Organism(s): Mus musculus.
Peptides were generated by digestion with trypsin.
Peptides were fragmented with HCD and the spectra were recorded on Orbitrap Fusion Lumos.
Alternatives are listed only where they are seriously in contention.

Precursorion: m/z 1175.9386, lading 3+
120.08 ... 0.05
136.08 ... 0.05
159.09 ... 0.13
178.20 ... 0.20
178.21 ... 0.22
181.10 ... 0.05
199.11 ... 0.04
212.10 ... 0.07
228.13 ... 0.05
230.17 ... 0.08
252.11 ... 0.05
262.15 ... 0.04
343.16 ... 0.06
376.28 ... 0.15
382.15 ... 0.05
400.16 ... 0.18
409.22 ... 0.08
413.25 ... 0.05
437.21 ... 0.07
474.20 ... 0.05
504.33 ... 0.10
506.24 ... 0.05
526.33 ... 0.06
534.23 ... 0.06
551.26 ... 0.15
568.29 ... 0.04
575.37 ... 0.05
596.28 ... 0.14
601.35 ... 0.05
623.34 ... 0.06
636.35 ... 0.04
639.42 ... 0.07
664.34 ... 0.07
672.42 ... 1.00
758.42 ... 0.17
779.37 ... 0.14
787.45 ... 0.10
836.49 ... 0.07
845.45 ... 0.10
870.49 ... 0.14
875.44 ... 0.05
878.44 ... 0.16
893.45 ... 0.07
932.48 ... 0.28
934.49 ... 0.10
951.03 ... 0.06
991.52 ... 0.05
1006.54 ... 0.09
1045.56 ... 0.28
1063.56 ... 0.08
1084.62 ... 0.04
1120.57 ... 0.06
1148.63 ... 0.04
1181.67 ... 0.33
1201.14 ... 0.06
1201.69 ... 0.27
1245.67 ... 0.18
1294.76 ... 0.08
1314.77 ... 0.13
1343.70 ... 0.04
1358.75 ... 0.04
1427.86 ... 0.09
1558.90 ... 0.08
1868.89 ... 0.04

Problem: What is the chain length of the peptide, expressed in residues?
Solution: 29 residues in total.

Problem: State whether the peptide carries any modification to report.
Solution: Yes, the peptide has oxidation on M24 and a TMT 6/10/11-plex tag on K29.

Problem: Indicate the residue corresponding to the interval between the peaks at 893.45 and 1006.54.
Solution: The peaks are 113.09 apart, matching leucine or isoleucine (L/I) with residue mass 113.08.

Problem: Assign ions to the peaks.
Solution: 376.28 (y1 +K(+229.16)); 504.33 (y2 +Q); 575.37 (y3 +A); 672.42 (y4 +P); 787.45 (y5 +D); 934.49 (y6 +M(+15.99)); 1245.67 (y9 +PTI); 623.34 (y9^2+); 1358.75 (y10 +L); 400.16 (b3 +DFH); 596.28 (b5 +PV); 893.45 (b8 +PSI); 1006.54 (b9 +I); 1063.56 (b10 +G); 1868.89 (b17); 870.49 (y6-CH4SO); 1084.62 (y8-CH4SO); 1181.67 (y9-CH4SO); 1294.76 (y10-CH4SO); 382.15 (b3-H2O); 875.44 (b8-H2O); 568.29 (a5); 181.10 (int. PT-H2O); 199.11 (int. PT); 228.13 (int. IN); 120.08 (immonium F); 136.08 (immonium Y); 159.09 (immonium W); 230.17 (cleaved tag)

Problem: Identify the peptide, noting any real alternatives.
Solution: {"DFHPVPSIIGINNDEYGWILPTIM(+15.99)DPAQK(+229.16)": "99%"}